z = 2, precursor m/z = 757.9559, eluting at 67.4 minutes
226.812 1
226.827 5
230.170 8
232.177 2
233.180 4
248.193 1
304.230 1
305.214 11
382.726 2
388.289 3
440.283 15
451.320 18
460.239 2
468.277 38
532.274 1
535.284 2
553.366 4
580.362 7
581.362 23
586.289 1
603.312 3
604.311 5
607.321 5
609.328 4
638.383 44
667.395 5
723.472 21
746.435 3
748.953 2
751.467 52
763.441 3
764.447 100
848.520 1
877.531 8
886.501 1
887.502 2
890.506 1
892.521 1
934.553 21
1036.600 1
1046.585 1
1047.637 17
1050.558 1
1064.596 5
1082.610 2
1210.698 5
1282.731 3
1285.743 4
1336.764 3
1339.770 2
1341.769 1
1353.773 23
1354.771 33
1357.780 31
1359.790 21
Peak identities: 451.320 -> y1 +K[+304.2071], 580.362 -> y2 +E, 667.395 -> y3 +S, 764.447 -> y4 +P, 382.726 -> y4++, 877.531 -> y5 +L, 934.553 -> y6 +G, 1047.637 -> y7 +L, 468.277 -> b1 +[+304.2071]-Y, 581.362 -> b2 +L, 638.383 -> b3 +G, 751.467 -> b4 +L, 848.520 -> b5 +P, 1064.596 -> b7 +SE, 746.435 -> y4-H2O, 1046.585 -> b7-H2O, 440.283 -> a1, 553.366 -> a2, 723.472 -> a4, 1036.600 -> a7, 748.953 -> precursor-H2O++, 305.214 -> cleaved tag
Candidate sequences:
1. [+304.2071]-YLGLPSEK[+304.2071] - 99%
Modified residues: a TMTpro tag on the N-terminus and a TMTpro tag on K8
Elemental formula: C58[13C]14H117N11[15N]4O19
Calculated monoisotopic mass: 1513.9001 Da
Precursor mass error: -1.9 ppm
Bonds covered: 7 of 7
Taxon: Bdellovibrio bacteriovorus

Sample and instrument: The sample was sourced from Bdellovibrio bacteriovorus HD100. Proteins were cut into peptides with trypsin. The instrument used was Orbitrap Fusion Lumos.